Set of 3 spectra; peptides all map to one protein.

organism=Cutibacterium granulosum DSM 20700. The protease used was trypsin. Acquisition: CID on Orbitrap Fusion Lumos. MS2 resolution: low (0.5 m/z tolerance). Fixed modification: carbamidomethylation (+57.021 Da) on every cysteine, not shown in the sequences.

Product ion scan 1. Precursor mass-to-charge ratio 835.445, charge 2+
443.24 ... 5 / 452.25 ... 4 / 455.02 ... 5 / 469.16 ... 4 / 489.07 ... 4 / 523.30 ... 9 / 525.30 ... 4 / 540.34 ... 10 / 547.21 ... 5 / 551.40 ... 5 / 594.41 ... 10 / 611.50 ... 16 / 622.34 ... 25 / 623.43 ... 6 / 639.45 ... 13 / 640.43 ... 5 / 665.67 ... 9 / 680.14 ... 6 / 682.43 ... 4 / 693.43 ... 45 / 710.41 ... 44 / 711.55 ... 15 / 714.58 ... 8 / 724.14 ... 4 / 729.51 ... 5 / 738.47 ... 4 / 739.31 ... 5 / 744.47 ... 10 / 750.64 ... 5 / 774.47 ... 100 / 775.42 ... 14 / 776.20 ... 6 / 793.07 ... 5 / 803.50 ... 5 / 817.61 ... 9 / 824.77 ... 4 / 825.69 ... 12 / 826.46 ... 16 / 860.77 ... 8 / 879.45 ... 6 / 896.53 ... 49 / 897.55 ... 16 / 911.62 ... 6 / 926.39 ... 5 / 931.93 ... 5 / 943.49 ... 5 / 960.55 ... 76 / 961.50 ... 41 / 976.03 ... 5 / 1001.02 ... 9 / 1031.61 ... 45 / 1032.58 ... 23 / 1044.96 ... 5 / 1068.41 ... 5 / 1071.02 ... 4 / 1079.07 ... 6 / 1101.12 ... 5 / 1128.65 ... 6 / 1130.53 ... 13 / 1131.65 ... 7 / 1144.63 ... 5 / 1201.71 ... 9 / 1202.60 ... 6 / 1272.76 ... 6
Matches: {"ANVLAAVAWPYANGPR": "99%"}
Peak identities: y4 = 443.24; y7 = 774.47; y8 = 960.55; y9 = 1031.61; y10 = 1130.53; y11 = 1201.71; y12 = 1272.76; b6 = 540.34; b7 = 639.45; b8 = 710.41; b9 = 896.53; y8-NH3 = 943.49; b5-NH3 = 452.25; b6-NH3 = 523.30; b7-NH3 = 622.34; b9-NH3 = 879.45; a7 = 611.50; a11 = 1128.65; y13²⁺ or b8-NH3 = 693.43; parent-H2O²⁺ = 826.46; b7-NH3 13C = 623.43; b7 13C = 640.43; b8 13C = 711.55; y7 13C = 775.42; b9 13C = 897.55; y8 13C = 961.50; y9 13C = 1032.58; y10 13C = 1131.65; y11 13C = 1202.60

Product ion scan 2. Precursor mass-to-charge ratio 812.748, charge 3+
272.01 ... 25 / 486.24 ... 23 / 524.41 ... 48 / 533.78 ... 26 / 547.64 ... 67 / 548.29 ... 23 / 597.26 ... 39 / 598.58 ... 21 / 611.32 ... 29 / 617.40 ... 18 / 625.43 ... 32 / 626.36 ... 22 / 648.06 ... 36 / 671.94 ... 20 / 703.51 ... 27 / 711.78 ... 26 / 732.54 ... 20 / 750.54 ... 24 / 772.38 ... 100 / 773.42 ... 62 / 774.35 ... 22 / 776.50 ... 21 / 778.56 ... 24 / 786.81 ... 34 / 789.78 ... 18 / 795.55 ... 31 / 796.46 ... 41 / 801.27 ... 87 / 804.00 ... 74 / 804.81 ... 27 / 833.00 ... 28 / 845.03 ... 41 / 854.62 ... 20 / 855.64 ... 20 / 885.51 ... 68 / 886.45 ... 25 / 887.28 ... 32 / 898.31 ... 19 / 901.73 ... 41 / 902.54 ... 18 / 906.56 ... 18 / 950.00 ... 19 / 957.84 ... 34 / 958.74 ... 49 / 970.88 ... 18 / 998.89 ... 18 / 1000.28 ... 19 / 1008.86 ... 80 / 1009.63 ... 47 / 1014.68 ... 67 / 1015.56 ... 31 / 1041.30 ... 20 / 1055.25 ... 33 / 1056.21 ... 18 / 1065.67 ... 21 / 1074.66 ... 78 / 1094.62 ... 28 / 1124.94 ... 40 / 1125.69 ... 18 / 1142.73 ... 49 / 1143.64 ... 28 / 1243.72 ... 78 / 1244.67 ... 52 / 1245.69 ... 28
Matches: {"TSTMTLNHAHVTQEIFTTLYK": "99%"}
Peak identities: y4 = 524.41; y5 = 625.43; y6 = 772.38; y7 = 885.51; y8 = 1014.68; y9 = 1142.73; y10 = 1243.72; y11²⁺ = 671.94; y15²⁺ = 901.73; y17²⁺ = 1008.86; y19²⁺ = 1124.94; b10 = 1094.62; b11²⁺ = 597.26; b12²⁺ = 648.06; b15²⁺ = 833.00; b16²⁺ = 906.56; b6-H2O = 617.40; b19-H2O²⁺ = 1055.25; y6 13C = 773.42; y8 13C = 1015.56; y9 13C = 1143.64; y10 13C = 1244.67

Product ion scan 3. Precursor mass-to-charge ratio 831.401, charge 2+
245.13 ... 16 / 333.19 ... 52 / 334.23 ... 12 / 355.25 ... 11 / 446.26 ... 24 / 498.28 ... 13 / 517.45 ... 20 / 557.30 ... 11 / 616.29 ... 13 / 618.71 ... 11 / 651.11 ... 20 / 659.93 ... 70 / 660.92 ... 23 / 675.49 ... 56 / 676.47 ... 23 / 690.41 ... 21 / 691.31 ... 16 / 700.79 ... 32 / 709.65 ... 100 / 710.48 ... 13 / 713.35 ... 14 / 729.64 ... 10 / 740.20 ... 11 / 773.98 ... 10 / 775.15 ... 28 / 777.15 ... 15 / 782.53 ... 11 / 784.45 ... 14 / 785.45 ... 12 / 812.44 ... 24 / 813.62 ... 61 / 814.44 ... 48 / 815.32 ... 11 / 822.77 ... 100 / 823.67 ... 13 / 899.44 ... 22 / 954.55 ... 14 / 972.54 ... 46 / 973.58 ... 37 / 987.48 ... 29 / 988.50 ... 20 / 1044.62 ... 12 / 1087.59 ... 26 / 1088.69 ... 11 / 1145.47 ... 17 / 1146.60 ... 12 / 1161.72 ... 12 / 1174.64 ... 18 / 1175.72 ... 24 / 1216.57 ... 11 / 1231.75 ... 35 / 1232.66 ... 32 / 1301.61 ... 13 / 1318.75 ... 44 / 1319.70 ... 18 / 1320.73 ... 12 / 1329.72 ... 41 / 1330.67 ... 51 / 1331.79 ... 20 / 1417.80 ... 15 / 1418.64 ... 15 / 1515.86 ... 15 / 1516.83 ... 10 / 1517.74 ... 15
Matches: {"LMVSGSDCHGTAISVK": "99%"}
Peak identities: y3 = 333.19; y4 = 446.26; y5 = 517.45; y7 = 675.49; y8 = 812.44; y9 = 972.54; y10 = 1087.59; y11 = 1174.64; y12 = 1231.75; y12²⁺ = 616.29; y13 = 1318.75; y13²⁺ = 659.93; y14 = 1417.80; y14²⁺ = 709.65; y15²⁺ = 775.15; b2 = 245.13; b7 = 690.41; b9 = 987.48; b10 = 1044.62; b11 = 1145.47; b12 = 1216.57; b13 = 1329.72; b15 = 1515.86; y9-H2O = 954.55; b6-H2O = 557.30; y13-NH3 or a13 = 1301.61; parent-H2O²⁺ = 822.77; y7 13C = 676.47; b9 13C = 988.50; y10 13C = 1088.69; b11 13C = 1146.60; y12 13C = 1232.66; y13 13C = 1319.70; y14 13C = 1418.64; b15 13C = 1516.83

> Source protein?
Methionine--tRNA ligase (metG, U1EWJ4).

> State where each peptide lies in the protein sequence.
ANVLAAVAWPYANGPR (3-18), LMVSGSDCHGTAISVK (45-60), TSTMTLNHAHVTQEIFTTLYK (94-114).

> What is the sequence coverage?
Covered: 53 of 596 residues = 9%.